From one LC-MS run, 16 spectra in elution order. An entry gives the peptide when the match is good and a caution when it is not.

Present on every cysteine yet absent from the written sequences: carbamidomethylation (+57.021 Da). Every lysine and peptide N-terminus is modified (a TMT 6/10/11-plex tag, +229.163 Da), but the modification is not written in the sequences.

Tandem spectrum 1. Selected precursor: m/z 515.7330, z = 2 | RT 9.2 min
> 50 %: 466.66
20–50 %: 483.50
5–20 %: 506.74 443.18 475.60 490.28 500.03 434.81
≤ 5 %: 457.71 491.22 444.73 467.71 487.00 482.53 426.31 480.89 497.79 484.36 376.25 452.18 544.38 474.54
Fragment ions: 490.28 (y4); 443.18 (b3-H3PO4); 466.66 (prec-H3PO4^2); 506.74 (prec-H2O^2)
Best match: SGS(ph)PM(ox)AR (confidence 50%); or S(ph)GSPM(ox)AR (confidence 10%); or none of these (confidence 40%)
The site of the modification is ambiguous.

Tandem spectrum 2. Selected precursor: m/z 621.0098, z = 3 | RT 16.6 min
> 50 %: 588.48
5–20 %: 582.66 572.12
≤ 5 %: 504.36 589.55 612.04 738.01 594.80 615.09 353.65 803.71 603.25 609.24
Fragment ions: 588.48 (prec-H3PO4^3)
Best match: KAQSS(ph)DSSKR (confidence 20%); or KAQS(ph)SDSSKR (confidence 15%); or KAQSSDSS(ph)KR (confidence 10%); or KAQSSDS(ph)SKR (confidence 10%); or none of these (confidence 45%)
The site of the modification is ambiguous.

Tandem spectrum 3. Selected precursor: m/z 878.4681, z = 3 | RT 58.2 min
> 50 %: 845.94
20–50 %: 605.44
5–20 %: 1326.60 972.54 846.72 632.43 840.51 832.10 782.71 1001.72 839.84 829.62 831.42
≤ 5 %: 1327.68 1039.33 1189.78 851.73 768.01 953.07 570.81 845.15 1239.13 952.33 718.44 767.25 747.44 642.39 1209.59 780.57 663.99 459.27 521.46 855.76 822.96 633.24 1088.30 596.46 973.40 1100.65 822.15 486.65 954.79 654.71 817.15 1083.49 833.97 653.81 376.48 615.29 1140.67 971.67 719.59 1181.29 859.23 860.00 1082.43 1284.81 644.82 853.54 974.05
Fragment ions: 632.43 (y3 +QQK); 972.54 (y6 +PQD); 1326.60 (y9 +PEQ); 570.81 (b6^2); 1001.72 (b13^2); 605.44 (b7-H3PO4^2); 718.44 (b9-H3PO4^2); 782.71 (b10-H3PO4^2); 952.33 (b13-H3PO4^2); 845.94 (prec-H3PO4^3); 633.24 (y3 iso1); 973.40 (y6 iso1); 1327.68 (y9 iso1)
Best match: TQPQKVS(ph)PEQPQDQQK (confidence 99%)
Intensity explained: 64% | Taxon: Mus musculus

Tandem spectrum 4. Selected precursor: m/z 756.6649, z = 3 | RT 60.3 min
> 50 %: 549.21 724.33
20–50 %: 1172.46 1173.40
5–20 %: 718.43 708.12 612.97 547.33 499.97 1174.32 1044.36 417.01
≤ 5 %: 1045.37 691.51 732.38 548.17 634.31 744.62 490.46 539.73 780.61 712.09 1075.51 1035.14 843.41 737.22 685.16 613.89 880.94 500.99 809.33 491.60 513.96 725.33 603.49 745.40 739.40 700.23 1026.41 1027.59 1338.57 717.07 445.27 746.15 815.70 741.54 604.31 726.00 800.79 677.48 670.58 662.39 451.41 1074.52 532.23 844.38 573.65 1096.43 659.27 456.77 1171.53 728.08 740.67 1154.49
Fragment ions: 490.46 (y3 +GGK); 547.33 (y4 +G); 634.31 (y5 +S); 417.01 (y7^2 +PT); 549.21 (y9^2 +PS(ph)); 612.97 (y10^2 +Q); 1044.36 (b7); 1172.46 (b8 +Q); 499.97 (y9-H3PO4^2); 539.73 (y9-H2O^2); 1074.52 (b8-H3PO4); 1171.53 (b9-H3PO4); 1338.57 (b10-H3PO4); 718.43 (b11-H3PO4^2 or y6-NH3); 724.33 (prec-H3PO4^3); 548.17 (y4 iso1); 1173.40 (b8 iso1)
Best match: SQSS(ph)DTEQPS(ph)PTSGGGK (confidence 60%); or SQS(ph)SDTEQPS(ph)PTSGGGK (confidence 15%); or SQSSDT(ph)EQPS(ph)PTSGGGK (confidence 5%); or SQSS(ph)DTEQPSPT(ph)SGGGK (confidence 5%)
The site of the modification is ambiguous.
Taxon: Mus musculus

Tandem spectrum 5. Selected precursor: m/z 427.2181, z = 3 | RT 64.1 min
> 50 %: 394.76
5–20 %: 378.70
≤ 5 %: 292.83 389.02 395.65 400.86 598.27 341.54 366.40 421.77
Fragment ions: 598.27 (y4); 292.83 (b3-H3PO4^2); 394.76 (prec-H3PO4^3)
Best match: RES(ph)FLYR (confidence 90%)
Intensity explained: 80%

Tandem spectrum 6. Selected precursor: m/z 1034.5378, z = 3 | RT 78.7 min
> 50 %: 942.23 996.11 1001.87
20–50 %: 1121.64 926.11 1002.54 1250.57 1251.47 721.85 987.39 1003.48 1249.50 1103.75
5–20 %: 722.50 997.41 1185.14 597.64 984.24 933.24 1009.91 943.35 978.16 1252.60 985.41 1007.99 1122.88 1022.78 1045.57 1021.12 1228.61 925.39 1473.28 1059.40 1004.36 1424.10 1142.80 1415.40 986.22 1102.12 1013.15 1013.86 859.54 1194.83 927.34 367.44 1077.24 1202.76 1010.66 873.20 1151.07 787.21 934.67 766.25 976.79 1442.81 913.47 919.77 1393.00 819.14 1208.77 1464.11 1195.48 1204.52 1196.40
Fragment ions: 859.54 (y6); 1442.81 (y9 +PEK); 721.85 (y9^2); 942.23 (y13^2); 367.44 (b1 +H); 766.25 (b11^2); 933.24 (y13-H2O^2); 1121.64 (b8-H3PO4); 934.67 (b14-H2O^2); 1001.87 (prec-H3PO4^3)
Best match: HTEPNETT(ph)PLTEPEKGPVETK (confidence 70%); or HTEPNET(ph)TPLTEPEKGPVETK (confidence 10%); or HT(ph)EPNETTPLTEPEKGPVETK (confidence 5%)
The site of the modification is ambiguous.
Taxon: Mus musculus

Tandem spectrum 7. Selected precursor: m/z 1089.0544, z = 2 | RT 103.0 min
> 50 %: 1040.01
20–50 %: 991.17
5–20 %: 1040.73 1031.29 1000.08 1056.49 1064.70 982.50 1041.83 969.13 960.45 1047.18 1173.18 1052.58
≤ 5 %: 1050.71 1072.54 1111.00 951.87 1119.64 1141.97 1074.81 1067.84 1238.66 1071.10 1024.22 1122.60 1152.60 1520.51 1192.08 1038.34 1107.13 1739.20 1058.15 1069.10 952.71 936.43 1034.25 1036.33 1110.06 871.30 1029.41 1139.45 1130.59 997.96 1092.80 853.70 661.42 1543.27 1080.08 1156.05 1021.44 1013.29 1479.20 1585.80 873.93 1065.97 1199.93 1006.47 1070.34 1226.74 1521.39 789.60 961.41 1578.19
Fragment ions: 661.42 (y4); 1050.71 (b7); 853.70 (b6-H3PO4); 1119.64 (b8-H3PO4); 1040.01 (prec-H3PO4^2)
Best match: VIRS(ph)ADVS(ph)PTTEGVK (confidence 80%); or VIRS(ph)ADVSPTT(ph)EGVK (confidence 5%); or none of these (confidence 15%)
The site of the modification is ambiguous.

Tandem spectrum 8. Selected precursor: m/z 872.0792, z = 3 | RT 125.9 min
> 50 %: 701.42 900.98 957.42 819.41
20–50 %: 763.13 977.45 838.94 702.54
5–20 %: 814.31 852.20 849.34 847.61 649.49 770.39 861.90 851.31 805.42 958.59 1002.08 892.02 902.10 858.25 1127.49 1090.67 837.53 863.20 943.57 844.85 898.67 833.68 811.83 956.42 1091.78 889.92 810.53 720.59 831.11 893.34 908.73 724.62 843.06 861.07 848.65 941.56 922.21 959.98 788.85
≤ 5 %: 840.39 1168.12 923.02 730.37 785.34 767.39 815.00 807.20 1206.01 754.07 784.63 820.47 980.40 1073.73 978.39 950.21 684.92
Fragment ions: 701.42 (y6); 814.31 (y7 +I); 977.45 (y8 +Y); 1090.67 (y9 +I); 1002.08 (y17^2); 763.13 (b12^2); 819.41 (b13^2 +I); 900.98 (b14^2 +Y); 957.42 (b15^2 +I); 649.49 (b11-H3PO4^2); 770.39 (b13-H3PO4^2); 852.20 (b14-H3PO4^2); 892.02 (b14-H2O^2); 908.73 (b15-H3PO4^2); 702.54 (y6 iso1); 978.39 (y8 iso1); 1091.78 (y9 iso1)
Best match: HSSATESADS(ph)IEIYIPEAQTR (confidence 50%); or HSSATES(ph)ADSIEIYIPEAQTR (confidence 15%); or HS(ph)SATESADSIEIYIPEAQTR (confidence 10%); or HSS(ph)ATESADSIEIYIPEAQTR (confidence 10%); or none of these (confidence 15%)
The site of the modification is ambiguous.
Taxon: Mus musculus

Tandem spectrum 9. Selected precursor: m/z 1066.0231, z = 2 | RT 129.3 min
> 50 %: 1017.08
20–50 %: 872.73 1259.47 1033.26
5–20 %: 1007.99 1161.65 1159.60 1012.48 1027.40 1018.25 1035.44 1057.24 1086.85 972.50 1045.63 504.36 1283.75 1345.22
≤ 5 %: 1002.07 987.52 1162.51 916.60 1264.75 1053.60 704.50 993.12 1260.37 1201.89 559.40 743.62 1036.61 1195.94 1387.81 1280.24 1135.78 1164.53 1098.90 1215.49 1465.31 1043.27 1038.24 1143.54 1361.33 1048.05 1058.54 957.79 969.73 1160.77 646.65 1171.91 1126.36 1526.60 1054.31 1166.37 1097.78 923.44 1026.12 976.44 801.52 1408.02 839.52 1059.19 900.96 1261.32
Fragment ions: 504.36 (y3 +GAK); 704.50 (y5 +VT); 872.73 (y7 +PA); 987.52 (y8 +D); 1058.54 (y9 +A); 1159.60 (y10 +T); 1387.81 (y12 +LD); 972.50 (b6); 1259.47 (b9 +TAD); 1526.60 (b12 +PAV); 969.73 (y8-H2O); 559.40 (b3-H3PO4); 839.52 (b5-H2O); 1161.65 (b9-H3PO4); 1017.08 (prec-H3PO4^2); 1160.77 (y10 iso1); 1162.51 (b9-H3PO4 iso1); 1260.37 (b9 iso1)
Best match: MS(ph)ESLDTADPAVTGAK (confidence 75%); or MSES(ph)LDTADPAVTGAK (confidence 20%)
The site of the modification is ambiguous.
Taxon: Mus musculus

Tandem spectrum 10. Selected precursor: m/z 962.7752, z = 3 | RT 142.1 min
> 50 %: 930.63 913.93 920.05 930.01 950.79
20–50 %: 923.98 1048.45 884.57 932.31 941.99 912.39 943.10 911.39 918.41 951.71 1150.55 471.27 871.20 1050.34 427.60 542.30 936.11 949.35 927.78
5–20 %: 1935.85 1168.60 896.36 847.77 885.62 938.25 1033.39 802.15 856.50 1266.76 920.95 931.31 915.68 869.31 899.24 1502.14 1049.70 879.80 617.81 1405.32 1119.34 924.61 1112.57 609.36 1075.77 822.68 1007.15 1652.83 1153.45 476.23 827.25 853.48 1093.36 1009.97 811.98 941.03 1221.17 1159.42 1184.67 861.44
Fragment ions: 471.27 (y5); 1048.45 (y10); 1652.83 (y16); 1075.77 (y21^2); 884.57 (b14^2); 920.05 (b15^2 +A); 1033.39 (b17^2 +PE); 1168.60 (y12-H3PO4); 542.30 (b3-H3PO4); 871.20 (b15-H3PO4^2); 1159.42 (b20-H3PO4^2); 476.23 (b6^2 or y9^2); 617.81 (b9^2 or b10-H3PO4^2); 827.25 (y16^2 or y17-H3PO4^2); 853.48 (b6-H3PO4 or y9-H3PO4); 1935.85 (y19 or b16); 930.01 (prec-H3PO4^3)
Best match: SRS(ph)PVDSPVPASMFAPEPSS(ph)PGAAR (confidence 40%); or SRSPVDS(ph)PVPASMFAPEPSS(ph)PGAAR (confidence 15%); or SRS(ph)PVDSPVPASMFAPEPS(ph)SPGAAR (confidence 15%); or SRSPVDS(ph)PVPASMFAPEPS(ph)SPGAAR (confidence 5%); or none of these (confidence 25%)
The site of the modification is ambiguous.

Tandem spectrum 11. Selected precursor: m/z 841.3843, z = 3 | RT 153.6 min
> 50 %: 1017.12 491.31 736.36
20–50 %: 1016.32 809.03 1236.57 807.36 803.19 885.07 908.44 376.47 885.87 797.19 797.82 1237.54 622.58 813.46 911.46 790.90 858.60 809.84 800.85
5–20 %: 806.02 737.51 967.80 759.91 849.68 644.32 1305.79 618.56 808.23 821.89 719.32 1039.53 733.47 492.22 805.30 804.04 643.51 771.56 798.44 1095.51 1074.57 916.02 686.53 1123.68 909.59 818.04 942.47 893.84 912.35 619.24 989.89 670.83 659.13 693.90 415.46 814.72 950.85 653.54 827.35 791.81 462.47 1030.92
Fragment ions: 491.31 (y2 +DK); 736.36 (y4 +NM); 807.36 (y5 +A); 908.44 (y6 +T); 1039.53 (y7 +M); 911.46 (b6); 1236.57 (b9 +PDL); 858.60 (b13^2); 893.84 (b14^2 +A); 950.85 (b15^2 +N); 1016.32 (b16^2 +M); 719.32 (y4-NH3); 813.46 (b6-H3PO4); 733.47 (b11-H2O^2); 885.07 (b14-H2O^2); 1095.51 (a8); 809.03 (prec-H3PO4^3); 492.22 (y2 iso1); 737.51 (y4 iso1); 808.23 (y5 iso1); 909.59 (y6 iso1); 912.35 (b6 iso1); 1237.54 (b9 iso1)
Best match: GIS(ph)QSEPDLSCMTANMDK (confidence 60%); or GISQS(ph)EPDLSCMTANMDK (confidence 40%)
The site of the modification is ambiguous.
Taxon: Mus musculus

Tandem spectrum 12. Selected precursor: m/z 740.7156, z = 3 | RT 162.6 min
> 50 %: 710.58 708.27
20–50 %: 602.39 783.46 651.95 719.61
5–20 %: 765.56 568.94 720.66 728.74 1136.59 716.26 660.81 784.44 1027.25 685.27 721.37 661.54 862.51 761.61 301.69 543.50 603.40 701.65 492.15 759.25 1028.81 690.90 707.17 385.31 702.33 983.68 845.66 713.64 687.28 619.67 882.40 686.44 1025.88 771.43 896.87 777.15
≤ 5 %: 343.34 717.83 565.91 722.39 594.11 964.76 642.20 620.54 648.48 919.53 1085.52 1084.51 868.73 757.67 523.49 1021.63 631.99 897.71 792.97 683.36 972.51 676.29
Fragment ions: 602.39 (y3 +PEK); 301.69 (y3^2); 783.46 (y4 +T(ph)); 983.68 (y6 +TV); 1084.51 (y7 +T); 1136.59 (b8); 568.94 (b8^2); 719.61 (b11^2 +TTV); 685.27 (y4-H3PO4); 343.34 (y4-H3PO4^2); 660.81 (b10-H2O^2); 710.58 (b11-H2O^2); 708.27 (prec-H3PO4^3); 603.40 (y3 iso1); 686.44 (y4-H3PO4 iso1)
Best match: GIS(ph)QTNLITTVT(ph)PEK (confidence 45%); or GISQT(ph)NLITTVT(ph)PEK (confidence 40%); or none of these (confidence 15%)
The site of the modification is ambiguous.

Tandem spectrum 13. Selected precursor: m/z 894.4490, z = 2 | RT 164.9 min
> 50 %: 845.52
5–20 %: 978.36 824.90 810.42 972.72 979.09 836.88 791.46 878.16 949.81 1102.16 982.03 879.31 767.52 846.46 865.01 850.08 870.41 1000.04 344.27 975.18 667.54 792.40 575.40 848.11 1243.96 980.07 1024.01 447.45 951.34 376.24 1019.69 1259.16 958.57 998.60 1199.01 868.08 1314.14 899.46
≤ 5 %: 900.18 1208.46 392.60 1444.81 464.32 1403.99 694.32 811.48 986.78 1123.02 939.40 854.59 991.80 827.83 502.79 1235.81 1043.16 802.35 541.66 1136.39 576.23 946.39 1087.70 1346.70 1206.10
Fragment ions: 464.32 (y4); 694.32 (y6 +TE); 791.46 (y7 +P); 958.57 (y8 +S(ph)); 344.27 (b1 +N); 376.24 (y3-NH3); 575.40 (y5-H2O); 1346.70 (y12-H3PO4); 899.46 (b6-H3PO4); 802.35 (a5); 845.52 (prec-H3PO4^2); 792.40 (y7 iso1)
Best match: NPYLLS(ph)PTEAFAR (confidence 90%)
Intensity explained: 31% | Taxon: Mus musculus

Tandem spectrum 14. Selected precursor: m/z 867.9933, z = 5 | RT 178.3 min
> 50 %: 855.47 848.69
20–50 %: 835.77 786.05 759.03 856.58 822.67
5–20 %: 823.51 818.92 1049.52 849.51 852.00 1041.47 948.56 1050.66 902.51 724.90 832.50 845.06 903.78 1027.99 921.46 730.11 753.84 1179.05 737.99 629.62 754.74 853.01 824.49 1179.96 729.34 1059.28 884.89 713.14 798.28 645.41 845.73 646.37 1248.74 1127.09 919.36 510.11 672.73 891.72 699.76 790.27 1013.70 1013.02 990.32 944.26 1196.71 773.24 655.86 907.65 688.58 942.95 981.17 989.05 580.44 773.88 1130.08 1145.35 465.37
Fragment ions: 645.41 (y5); 902.51 (y7 +EQ); 1049.52 (y8 +F); 1196.71 (y9 +F); 1179.05 (y18^2); 629.62 (b7^2); 465.37 (b5-H3PO4^2); 580.44 (b7-H3PO4^2); 773.88 (b10-H3PO4^2); 835.77 (b18-H3PO4^3); 848.69 (prec-H3PO4^5); 1050.66 (y8 iso1)
Best match: SAKDS(ph)DDEEEVVHVDRDHFM(ox)DEFFEQVEEIR (confidence 55%); or S(ph)AKDSDDEEEVVHVDRDHFM(ox)DEFFEQVEEIR (confidence 35%)
The site of the modification is ambiguous.
Taxon: Mus musculus

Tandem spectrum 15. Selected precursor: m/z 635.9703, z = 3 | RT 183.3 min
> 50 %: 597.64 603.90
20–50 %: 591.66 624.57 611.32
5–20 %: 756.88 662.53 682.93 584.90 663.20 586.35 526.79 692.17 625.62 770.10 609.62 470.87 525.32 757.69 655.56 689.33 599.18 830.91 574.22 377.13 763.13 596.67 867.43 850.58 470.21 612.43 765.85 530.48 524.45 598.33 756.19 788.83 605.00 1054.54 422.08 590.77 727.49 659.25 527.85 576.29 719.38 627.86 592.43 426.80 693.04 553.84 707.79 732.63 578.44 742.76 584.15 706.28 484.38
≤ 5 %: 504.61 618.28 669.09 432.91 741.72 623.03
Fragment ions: 377.13 (y3 +MAR); 524.45 (y4 +F); 611.32 (y5 +S); 426.80 (y7^2 +LQ); 484.38 (y8^2 +D); 624.57 (y10^2 +S(ph)I); 1054.54 (b7); 692.17 (b10^2 +LQS); 830.91 (b12^2 +FM); 599.18 (b9-H3PO4^2); 682.93 (b10-H2O^2); 612.43 (y5 iso1)
Best match: DLNSS(ph)IDLQSFMAR (confidence 70%); or DLNS(ph)SIDLQSFMAR (confidence 15%)
The site of the modification is ambiguous.
Taxon: Mus musculus

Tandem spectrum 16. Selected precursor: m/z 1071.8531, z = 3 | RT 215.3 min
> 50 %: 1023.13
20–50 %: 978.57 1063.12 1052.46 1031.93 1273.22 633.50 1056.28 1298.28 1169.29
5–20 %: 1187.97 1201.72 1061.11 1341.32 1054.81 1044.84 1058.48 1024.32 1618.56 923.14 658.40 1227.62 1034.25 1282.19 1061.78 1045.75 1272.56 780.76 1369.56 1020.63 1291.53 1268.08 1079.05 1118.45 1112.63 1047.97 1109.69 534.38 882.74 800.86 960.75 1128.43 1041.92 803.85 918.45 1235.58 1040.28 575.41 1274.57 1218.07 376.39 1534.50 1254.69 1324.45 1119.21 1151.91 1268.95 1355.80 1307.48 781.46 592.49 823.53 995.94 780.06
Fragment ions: 376.39 (y1 +K); 534.38 (y3 +SA); 633.50 (y4 +V); 978.57 (y7 +PTF); 1254.69 (y9 +EF); 1369.56 (y10 +D); 575.41 (b3 +ESE); 823.53 (b5 +TF); 1112.63 (b8 +SDS); 1618.56 (b12); 923.14 (b14^2 +II); 1044.84 (b16^2 +DE); 658.40 (b4-H2O); 800.86 (b12-H2O^2); 995.94 (b16-H3PO4^2); 1109.69 (b17-H2O^2); 1282.19 (b20-H2O^2); 1118.45 (b17^2 or b18-H3PO4^2); 1291.53 (b21-H3PO4^2 or b20^2)
Best match: ESETFSDSS(ph)PIEIIDEFPTFVSAK (confidence 75%); or ESETFS(ph)DSSPIEIIDEFPTFVSAK (confidence 10%); or ESETFSDS(ph)SPIEIIDEFPTFVSAK (confidence 10%)
The site of the modification is ambiguous.
Taxon: Mus musculus

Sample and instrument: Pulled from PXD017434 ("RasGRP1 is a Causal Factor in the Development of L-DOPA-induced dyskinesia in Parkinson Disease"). The sample was prepared from Mus musculus. Striatum lysed in RIPA, acetone precipitated, reduced/alkylated, trypsin digested, TMT labelled and pooled; phosphopeptides enriched with Fe-NTA; nanoLC on PepMap C18 (240 min gradient), Orbitrap Fusion SPS-MS3. Recorded for this sample: material: striatum; treatment: L-DOPA; extract: phosphopeptide enrichment (Fe-NTA). The sample was digested using trypsin. Precursors were fragmented using CID; instrument: Orbitrap Fusion. MS2 resolution: low (0.5 m/z tolerance).